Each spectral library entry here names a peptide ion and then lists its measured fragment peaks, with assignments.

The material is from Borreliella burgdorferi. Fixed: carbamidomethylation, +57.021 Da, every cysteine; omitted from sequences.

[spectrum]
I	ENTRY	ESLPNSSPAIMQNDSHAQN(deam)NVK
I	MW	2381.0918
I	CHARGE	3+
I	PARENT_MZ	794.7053
# mz,RelativeIntensity,label
129.102,100,y1-H2O
130.086,27,y1-NH3
136.075,19,
147.112,56,y1
169.097,19,
173.128,23,
178.208,38,
199.071,42,b2-H2O
200.139,72,
201.123,30,
212.102,36,
217.081,26,b2
228.134,27,
244.165,42,
256.128,15,SPA internal
270.108,15,
281.124,20,PNS-H2O internal
299.134,21,PNS internal
310.175,34,
312.155,20,b3-H2O
322.102,20,
330.165,23,b3
360.223,19,y3
368.155,18,
375.223,16,
383.191,20,
386.168,14,PNSS internal
411.223,30,
421.170,29,
466.227,17,
467.230,34,
475.249,23,y4
485.240,22,
674.343,25,y6
684.982,18,y19+++
692.390,19,
693.805,25,y12++
776.394,28,
777.377,20,
778.366,37,
807.416,16,
825.882,15,y15-NH3++
834.390,78,y15++
884.441,23,
885.432,19,
898.433,24,y8
902.452,21,
903.441,24,
908.462,18,
921.425,22,y17++
978.941,20,
1023.491,27,
1026.964,34,y19++
1046.541,33,
1077.526,16,
1127.499,33,
1130.564,25,
1137.530,67,
1145.609,19,
1250.609,26,
1255.554,18,
1386.595,58,y12
1499.674,17,y13
1667.768,26,y15
Chance of being right: 0.90
Close rivals: ESLPNSSPAIMQNDSHAQNN(deam)VK 0.05

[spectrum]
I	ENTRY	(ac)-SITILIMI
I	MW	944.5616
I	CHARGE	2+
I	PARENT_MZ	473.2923
# mz,RelativeIntensity,label
70.067,100,
86.098,48,imm L/I
92.829,2,
120.082,4,
140.194,2,
142.124,4,
183.150,2,
187.147,8,
197.130,10,
199.182,3,IL-CO internal
208.025,15,
215.141,11,a2
217.586,2,
227.178,10,IL internal
231.100,9,
243.136,8,b2
263.142,64,y2
263.172,2,
268.028,2,
310.213,3,
326.174,20,b3-H2O
344.185,27,b3
356.219,3,
372.006,2,
429.272,8,a4
429.337,2,
439.259,4,b4-H2O
457.268,13,b4
481.977,3,
513.915,3,
525.327,3,
Chance of being right: 0.99